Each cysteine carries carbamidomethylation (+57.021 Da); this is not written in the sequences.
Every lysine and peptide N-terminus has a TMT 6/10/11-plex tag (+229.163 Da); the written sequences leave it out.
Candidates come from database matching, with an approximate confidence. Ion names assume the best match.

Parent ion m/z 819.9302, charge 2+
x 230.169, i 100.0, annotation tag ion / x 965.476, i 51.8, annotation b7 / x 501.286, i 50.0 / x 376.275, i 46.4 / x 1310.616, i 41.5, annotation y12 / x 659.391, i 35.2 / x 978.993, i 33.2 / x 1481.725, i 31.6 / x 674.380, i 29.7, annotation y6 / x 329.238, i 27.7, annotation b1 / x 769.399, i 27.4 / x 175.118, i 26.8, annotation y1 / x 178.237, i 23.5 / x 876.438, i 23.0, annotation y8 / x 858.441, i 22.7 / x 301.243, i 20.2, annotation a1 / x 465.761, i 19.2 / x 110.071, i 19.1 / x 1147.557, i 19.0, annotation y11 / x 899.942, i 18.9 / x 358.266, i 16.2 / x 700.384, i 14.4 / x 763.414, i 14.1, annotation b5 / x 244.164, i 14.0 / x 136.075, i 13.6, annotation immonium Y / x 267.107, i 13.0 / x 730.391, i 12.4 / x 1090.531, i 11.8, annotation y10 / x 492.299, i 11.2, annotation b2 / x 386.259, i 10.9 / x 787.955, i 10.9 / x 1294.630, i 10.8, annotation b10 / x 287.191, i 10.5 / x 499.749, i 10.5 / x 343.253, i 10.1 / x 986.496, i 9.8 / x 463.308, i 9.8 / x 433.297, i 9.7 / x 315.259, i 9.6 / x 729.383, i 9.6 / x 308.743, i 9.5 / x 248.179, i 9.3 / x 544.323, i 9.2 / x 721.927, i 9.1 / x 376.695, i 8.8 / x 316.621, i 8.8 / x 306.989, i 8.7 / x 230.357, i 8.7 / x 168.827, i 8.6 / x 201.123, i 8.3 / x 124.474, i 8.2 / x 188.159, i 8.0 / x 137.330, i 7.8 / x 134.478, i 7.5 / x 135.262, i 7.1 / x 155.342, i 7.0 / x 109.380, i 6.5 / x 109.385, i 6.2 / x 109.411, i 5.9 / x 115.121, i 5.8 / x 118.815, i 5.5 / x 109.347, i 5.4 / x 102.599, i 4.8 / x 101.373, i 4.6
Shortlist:
1) VYGVDSDLSEVAR (0.99)
Modifications: only the fixed ones; Calculated monoisotopic mass: 1637.8464 Da; Precursor mass error: -0.3 ppm; Cleavages seen: 7 of 12; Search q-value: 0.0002; Organism: Felis catus; Precursor neutral mass: 1637.846 Da

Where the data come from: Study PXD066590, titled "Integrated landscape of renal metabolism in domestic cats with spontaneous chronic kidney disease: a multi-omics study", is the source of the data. Species of origin: Felis catus. Cleaved with trypsin. The mass spectrometer was Orbitrap Fusion Lumos.